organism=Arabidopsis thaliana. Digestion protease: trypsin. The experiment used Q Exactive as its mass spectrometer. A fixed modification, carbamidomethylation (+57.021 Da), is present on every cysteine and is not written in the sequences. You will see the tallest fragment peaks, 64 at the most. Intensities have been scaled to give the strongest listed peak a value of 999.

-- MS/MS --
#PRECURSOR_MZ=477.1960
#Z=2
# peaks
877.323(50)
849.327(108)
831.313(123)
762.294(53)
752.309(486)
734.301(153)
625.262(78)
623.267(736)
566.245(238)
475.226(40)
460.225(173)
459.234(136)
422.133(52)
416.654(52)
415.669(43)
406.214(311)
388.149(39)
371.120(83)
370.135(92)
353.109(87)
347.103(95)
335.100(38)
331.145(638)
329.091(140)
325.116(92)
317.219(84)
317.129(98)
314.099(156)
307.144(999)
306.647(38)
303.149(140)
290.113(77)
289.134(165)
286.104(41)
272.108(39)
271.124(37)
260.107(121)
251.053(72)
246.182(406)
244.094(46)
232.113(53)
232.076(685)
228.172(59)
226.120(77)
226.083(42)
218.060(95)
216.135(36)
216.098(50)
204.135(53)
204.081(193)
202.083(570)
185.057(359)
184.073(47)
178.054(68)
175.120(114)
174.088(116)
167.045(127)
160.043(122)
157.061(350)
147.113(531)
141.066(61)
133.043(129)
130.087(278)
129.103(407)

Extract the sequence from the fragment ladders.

Precursor m/z 477.1960, charge 2+, neutral mass 952.377 Da.

In the y series, reading runs from the C-terminus and begins at water plus a proton (19.018):
y1 147.113: +128.095 = K
y2 307.144: +160.031 = C(+57.02)
y3 406.214: +99.070 = V
y4 566.245: +160.031 = C(+57.02)
y5 623.267: +57.022 = G
y6 752.309: +129.042 = E
Gap from the last y ion to MH+: 201.08 = a mass that would fit N + S

The b series goes from the N-terminus, and its starting value is a proton (1.007):
b2 202.083: +201.076 = a mass that would fit N + S
b(n) 388.149: +186.066 = a mass that would fit W, or A + D, or E + G

Combined: [gap 201.076]EGCVCK. These steps give only the mass of each gap.

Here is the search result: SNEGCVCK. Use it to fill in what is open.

201.076 = SN (calculated 201.075)
Calculated mass 952.374 Da; observed 952.377 Da.

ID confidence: high, 99%
Labelled peaks: 147.113 = y1, 307.144 = y2, 406.214 = y3, 566.245 = y4, 623.267 = y5, 752.309 = y6, 202.083 = b2, 388.149 = b4, 129.103 = y1-H2O, 130.087 = y1-NH3, 289.134 = y2-H2O, 734.301 = y6-H2O, 849.327 = y7-NH3, 184.073 = b2-H2O, 185.057 = b2-NH3, 314.099 = b3-NH3, 370.135 = b4-H2O, 371.120 = b4-NH3, 174.088 = a2, 216.098 = internal-NE-CO, 218.060 = internal-GC, 226.083 = internal-NE-H2O, 232.113 = internal-CV-CO, 244.094 = internal-NE, 260.107 = internal-CV, 317.129 = internal-GCV, 329.091 = internal-EGC-H2O, 347.103 = internal-EGC, 133.043 = Imm-C(cam)